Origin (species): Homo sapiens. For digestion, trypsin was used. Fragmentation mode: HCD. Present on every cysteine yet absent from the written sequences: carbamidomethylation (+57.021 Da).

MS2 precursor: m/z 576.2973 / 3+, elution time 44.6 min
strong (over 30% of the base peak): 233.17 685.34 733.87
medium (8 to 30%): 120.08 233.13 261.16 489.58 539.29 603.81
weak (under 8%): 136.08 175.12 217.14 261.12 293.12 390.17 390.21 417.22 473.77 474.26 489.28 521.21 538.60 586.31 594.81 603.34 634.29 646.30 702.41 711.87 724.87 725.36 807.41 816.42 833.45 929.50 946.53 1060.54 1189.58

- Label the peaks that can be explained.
    175.12 y1
  603.34 y5
  702.41 y6
  833.45 y7
  417.22 y7++
  946.53 y8
  473.77 y8++
  539.29 y9++
  603.81 y10++
  685.34 y11++
  733.87 y12++
  489.58 y12+++
  807.41 y13++
  538.60 y13+++
  261.16 b2
  586.31 y5-NH3
  816.42 y7-NH3
  929.50 y8-NH3
  1060.54 y9-NH3
  1189.58 y10-NH3
  594.81 y10-H2O++
  724.87 y12-H2O++
  725.36 y12-NH3++
  233.17 a2
  233.13 int PY-CO
  261.12 int PY
  293.12 int YE
  390.17 int PYE
  521.21 int PYEM
  634.29 int PYEML
  120.08 F immonium
  136.08 Y immonium

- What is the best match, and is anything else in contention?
  IFPYEMLMVTNRGR (very strong)